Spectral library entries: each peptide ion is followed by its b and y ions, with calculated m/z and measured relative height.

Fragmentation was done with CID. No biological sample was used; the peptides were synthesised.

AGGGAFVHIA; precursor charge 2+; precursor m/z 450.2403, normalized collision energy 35
[129.066,2] [b2]
[186.087,7] [b3]
[203.139,12] [y2]
[243.109,16] [b4]
[293.671,2] [y5++]
[314.146,41] [b5]
[329.190,7] [y6++]
[340.198,57] [y3]
[349.174,11] [b8++]
[357.700,7] [y7++]
[386.211,36] [y8++]
[405.716,26] [b9++]
[414.722,25] [y9++]
[439.266,79] [y4]
[461.214,28] [b6]
[560.283,54] [b7]
[586.335,100] [y5]
[657.372,24] [y6]
[697.342,13] [b8]
[714.393,18] [y7]
[771.415,32] [y8]
[810.426,2] [b9]
[828.436,10] [y9]

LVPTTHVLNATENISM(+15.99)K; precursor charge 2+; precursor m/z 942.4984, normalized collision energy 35
[381.180,6] [y3]
[431.263,2] [b8++]
[455.221,2] [y8++]
[488.285,5] [b9++]
[494.264,2] [y4]
[523.803,2] [b10++]
[608.307,4] [y5]
[649.367,7] [b6]
[686.848,6] [y12++]
[695.870,2] [b13++]
[737.350,5] [y6]
[748.435,8] [b7]
[752.412,3] [b14++]
[787.896,2] [y14++]
[795.928,10] [b15++]
[836.422,100] [y15++]
[838.398,6] [y7]
[861.519,7] [b8]
[869.446,2] [b16++]
[885.956,7] [y16++]
[909.435,21] [y8]
[975.562,3] [b9]
[1023.478,10] [y9]
[1046.599,4] [b10]
[1136.562,12] [y10]
[1147.647,1] [b11]
[1235.630,6] [y11]
[1276.690,3] [b12]
[1372.689,5] [y12]
[1390.733,3] [b13]
[1473.737,1] [y13]
[1503.817,4] [b14]
[1590.849,1] [b15]
[1671.837,2] [y15]
[1737.884,1] [b16]

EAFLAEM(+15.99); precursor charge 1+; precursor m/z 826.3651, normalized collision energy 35
[295.096,20] [y2]
[348.155,12] [b3]
[366.133,50] [y3]
[461.239,23] [b4]
[479.217,38] [y4]
[532.277,46] [b5]
[626.285,59] [y5]
[661.319,100] [b6]
[697.323,3] [y6]

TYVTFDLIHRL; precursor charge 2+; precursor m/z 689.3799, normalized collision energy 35
[265.118,16] [b2]
[288.203,13] [y2]
[364.187,13] [b3]
[425.262,28] [y3]
[457.266,5] [y7++]
[465.234,5] [b4]
[507.790,14] [y8++]
[538.346,23] [y4]
[545.782,12] [b9++]
[557.324,41] [y9++]
[612.303,4] [b5]
[623.833,100] [b10++]
[638.856,5] [y10++]
[651.430,27] [y5]
[727.330,8] [b6]
[766.457,27] [y6]
[840.414,5] [b7]
[913.525,29] [y7]
[953.498,4] [b8]
[1014.573,49] [y8]
[1090.557,14] [b9]
[1113.641,20] [y9]
[1246.658,2] [b10]

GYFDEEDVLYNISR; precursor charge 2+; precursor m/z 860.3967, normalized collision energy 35
[262.151,10] [y2]
[368.160,1] [b3]
[375.235,8] [y3]
[483.187,3] [b4]
[489.278,60] [y4]
[490.264,10] [y8++]
[612.230,5] [b5]
[619.307,2] [y10++]
[652.341,100] [y5]
[741.273,11] [b6]
[750.354,13] [y12++]
[765.425,83] [y6]
[831.886,21] [y13++]
[864.494,1] [y7]
[955.368,48] [b8]
[979.521,25] [y8]
[1068.452,54] [b9]
[1108.563,19] [y9]
[1231.515,39] [b10]
[1237.606,8] [y10]
[1345.558,6] [b11]
[1352.633,11] [y11]
[1458.642,16] [b12]
[1499.701,2] [y12]
[1545.674,7] [b13]

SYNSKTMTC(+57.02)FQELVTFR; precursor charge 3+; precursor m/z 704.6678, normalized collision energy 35
[251.103,7] [b2]
[261.655,3] [y4++]
[322.187,23] [y2]
[341.164,2] [b6++]
[365.146,3] [b3]
[423.235,93] [y3]
[446.748,5] [y7++]
[452.178,7] [b4]
[520.282,11] [y8++]
[522.303,93] [y4]
[537.223,8] [b9++]
[580.273,16] [b5]
[600.298,13] [y9++]
[610.757,7] [b10++]
[635.388,64] [y5]
[650.821,26] [y10++]
[674.787,54] [b11++]
[681.320,11] [b6]
[716.342,3] [y11++]
[739.308,61] [b12++]
[764.430,64] [y6]
[766.865,11] [y12++]
[795.850,72] [b13++]
[812.361,18] [b7]
[830.913,3] [y13++]
[845.384,61] [b14++]
[874.429,23] [y14++]
[892.489,25] [y7]
[895.908,41] [b15++]
[913.408,18] [b8]
[931.450,100] [y15++]
[969.442,10] [b16++]
[1012.982,3] [y16++]
[1039.557,13] [y8]
[1073.439,13] [b9]
[1199.588,2] [y9]
[1220.507,8] [b10]
[1348.566,2] [b11]

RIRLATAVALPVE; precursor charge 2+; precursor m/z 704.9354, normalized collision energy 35
[247.129,2] [y2]
[344.182,26] [y3]
[356.235,4] [b6++]
[391.753,8] [b7++]
[426.294,4] [b3]
[441.288,28] [b8++]
[457.266,8] [y4]
[476.806,76] [b9++]
[528.303,3] [y5]
[533.348,100] [b10++]
[539.378,4] [b4]
[570.343,3] [y11++]
[581.875,54] [b11++]
[610.415,16] [b5]
[626.885,4] [y12++]
[627.371,7] [y6]
[631.409,61] [b12++]
[711.462,1] [b6]
[782.500,6] [b7]
[799.456,7] [y8]
[870.493,3] [y9]
[881.568,10] [b8]
[952.605,16] [b9]
[1065.689,36] [b10]
[1139.678,2] [y11]
[1252.762,8] [y12]
[1261.810,1] [b12]

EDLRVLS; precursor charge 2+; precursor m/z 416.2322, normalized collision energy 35
[219.134,30] [y2]
[245.077,11] [b2]
[294.197,4] [y5++]
[307.169,7] [b5++]
[318.202,11] [y3]
[351.711,4] [y6++]
[358.161,44] [b3]
[363.711,100] [b6++]
[474.303,22] [y4]
[514.262,15] [b4]
[587.388,26] [y5]
[613.330,19] [b5]
[702.414,11] [y6]
[726.414,63] [b6]